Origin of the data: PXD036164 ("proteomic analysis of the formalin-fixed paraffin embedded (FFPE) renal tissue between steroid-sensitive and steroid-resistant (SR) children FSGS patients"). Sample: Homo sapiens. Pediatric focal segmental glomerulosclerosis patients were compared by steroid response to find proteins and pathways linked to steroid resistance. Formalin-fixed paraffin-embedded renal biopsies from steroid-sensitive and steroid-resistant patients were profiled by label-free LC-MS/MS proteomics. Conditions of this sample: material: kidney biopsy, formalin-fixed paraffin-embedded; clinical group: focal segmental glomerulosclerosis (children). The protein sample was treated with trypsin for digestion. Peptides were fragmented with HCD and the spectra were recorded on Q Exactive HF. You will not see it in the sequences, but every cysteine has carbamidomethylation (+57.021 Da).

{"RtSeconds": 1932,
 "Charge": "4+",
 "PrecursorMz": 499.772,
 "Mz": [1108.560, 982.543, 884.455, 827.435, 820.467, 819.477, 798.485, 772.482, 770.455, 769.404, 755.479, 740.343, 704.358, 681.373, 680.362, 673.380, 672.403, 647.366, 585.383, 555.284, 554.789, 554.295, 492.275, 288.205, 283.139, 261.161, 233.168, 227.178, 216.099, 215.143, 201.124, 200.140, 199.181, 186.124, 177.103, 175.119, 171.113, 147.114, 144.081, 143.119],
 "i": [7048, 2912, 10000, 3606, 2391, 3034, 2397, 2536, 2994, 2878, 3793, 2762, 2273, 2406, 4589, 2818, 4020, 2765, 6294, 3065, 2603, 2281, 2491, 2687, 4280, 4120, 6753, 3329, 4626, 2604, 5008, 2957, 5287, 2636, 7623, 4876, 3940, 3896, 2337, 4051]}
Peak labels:
* 147.114 = y1
* 216.099 = b2
* 554.295 = y5
* 554.789 = y9^2
* 704.358 = y12^2
* 1108.560 = y9
ID: SQFLINGKPFYFHGVNK
Assignment confidence: 90%
Close rivals: none found
Molecular formula: C96H138N24O23
Theoretical neutral mass: 1995.0367 Da
Intensity explained: 15%
Bond coverage: 5 of 16
Species: Homo sapiens
Measured neutral mass: 1995.059 Da
Order taken from the database: S1-Q2, F3-I5, N6-K8, P9-F12, H13-N16